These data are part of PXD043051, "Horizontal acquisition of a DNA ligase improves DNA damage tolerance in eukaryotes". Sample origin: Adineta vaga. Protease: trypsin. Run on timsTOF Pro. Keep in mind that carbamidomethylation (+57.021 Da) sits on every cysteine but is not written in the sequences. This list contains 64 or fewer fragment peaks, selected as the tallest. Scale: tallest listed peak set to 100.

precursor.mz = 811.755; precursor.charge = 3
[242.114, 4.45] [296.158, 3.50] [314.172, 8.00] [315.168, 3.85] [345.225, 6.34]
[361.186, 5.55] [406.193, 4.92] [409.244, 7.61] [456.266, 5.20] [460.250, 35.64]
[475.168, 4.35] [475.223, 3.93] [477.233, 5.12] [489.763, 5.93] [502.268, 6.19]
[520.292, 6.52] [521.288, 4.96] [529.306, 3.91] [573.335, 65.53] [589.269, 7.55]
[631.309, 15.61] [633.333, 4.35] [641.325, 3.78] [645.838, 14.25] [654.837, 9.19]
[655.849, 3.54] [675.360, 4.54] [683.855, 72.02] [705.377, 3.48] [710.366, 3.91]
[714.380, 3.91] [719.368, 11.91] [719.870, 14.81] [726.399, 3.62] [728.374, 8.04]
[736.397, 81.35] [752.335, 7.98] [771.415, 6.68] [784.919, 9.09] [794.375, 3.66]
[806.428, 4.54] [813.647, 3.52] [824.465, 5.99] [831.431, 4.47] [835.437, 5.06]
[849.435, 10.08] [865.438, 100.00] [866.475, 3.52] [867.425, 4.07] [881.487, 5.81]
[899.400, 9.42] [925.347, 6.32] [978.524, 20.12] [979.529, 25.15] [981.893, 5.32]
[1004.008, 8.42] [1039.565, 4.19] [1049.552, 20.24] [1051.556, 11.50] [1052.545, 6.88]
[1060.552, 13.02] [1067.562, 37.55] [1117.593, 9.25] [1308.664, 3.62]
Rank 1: unassigned
Neutral mass: 2432.243 Da